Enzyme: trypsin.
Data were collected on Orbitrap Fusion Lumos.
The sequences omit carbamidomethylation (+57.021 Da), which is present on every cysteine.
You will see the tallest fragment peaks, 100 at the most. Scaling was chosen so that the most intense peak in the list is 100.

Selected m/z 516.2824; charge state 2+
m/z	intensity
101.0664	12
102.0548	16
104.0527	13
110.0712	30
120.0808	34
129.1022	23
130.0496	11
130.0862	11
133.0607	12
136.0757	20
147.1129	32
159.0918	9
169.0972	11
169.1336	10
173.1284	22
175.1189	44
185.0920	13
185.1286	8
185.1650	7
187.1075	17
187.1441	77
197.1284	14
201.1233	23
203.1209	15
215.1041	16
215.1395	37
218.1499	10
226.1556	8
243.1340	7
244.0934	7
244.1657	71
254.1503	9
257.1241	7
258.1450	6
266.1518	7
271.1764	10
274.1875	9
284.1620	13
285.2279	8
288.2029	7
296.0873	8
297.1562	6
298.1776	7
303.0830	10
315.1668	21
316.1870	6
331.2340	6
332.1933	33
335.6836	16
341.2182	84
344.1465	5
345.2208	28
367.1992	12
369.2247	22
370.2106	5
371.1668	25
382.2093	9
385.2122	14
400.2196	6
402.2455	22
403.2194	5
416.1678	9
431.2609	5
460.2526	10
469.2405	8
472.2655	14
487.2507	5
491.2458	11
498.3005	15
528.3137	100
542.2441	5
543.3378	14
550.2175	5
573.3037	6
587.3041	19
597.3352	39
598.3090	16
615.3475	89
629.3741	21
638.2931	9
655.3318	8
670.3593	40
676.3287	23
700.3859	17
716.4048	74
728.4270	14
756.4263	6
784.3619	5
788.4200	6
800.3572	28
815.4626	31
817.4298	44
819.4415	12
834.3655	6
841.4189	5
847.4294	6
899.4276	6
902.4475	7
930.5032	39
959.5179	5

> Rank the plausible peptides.
TIFPTMPPK (confidence 99%)

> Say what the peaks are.
y1: 147.11
y2: 244.17
y3: 341.22
y5: 573.30
y6: 670.36
y6(2+): 335.68
y7: 817.43
y8: 930.50
b2: 215.14
y1-H2O: 129.10
y1-NH3: 130.09
y2-H2O: 226.16
b2-H2O: 197.13
a2: 187.14
immonium M: 104.05
immonium F: 120.08